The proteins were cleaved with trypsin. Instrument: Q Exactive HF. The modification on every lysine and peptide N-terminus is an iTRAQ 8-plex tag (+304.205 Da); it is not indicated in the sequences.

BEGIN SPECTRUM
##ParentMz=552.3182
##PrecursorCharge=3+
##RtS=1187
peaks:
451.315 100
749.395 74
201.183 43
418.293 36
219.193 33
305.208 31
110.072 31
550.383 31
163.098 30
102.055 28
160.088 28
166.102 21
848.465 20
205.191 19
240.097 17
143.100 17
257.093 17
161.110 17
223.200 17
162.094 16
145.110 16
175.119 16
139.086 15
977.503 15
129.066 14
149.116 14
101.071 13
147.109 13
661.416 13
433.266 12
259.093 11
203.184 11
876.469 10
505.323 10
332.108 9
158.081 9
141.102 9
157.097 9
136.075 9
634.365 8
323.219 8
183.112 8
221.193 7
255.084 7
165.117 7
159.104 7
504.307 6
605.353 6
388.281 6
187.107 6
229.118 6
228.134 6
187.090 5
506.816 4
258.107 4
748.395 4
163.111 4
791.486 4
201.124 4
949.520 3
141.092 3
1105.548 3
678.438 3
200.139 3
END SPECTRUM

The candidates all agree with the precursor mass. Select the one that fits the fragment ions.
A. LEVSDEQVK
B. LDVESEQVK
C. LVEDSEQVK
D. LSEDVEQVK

Answer: D
Matching the b and y ions to the spectrum gives 7 for A, 7 for B, 7 for C and 10 for D.

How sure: 0.99
Labelled peaks:
101.07: immonium Q
102.06: immonium E
305.21: intact tag
332.11: internal-SED
418.29: b1
451.32: y1
505.32: b2
550.38: y2
634.37: b3
661.42: y3-NH3
678.44: y3
749.40: b4
848.47: b5
977.50: b6
1105.55: b7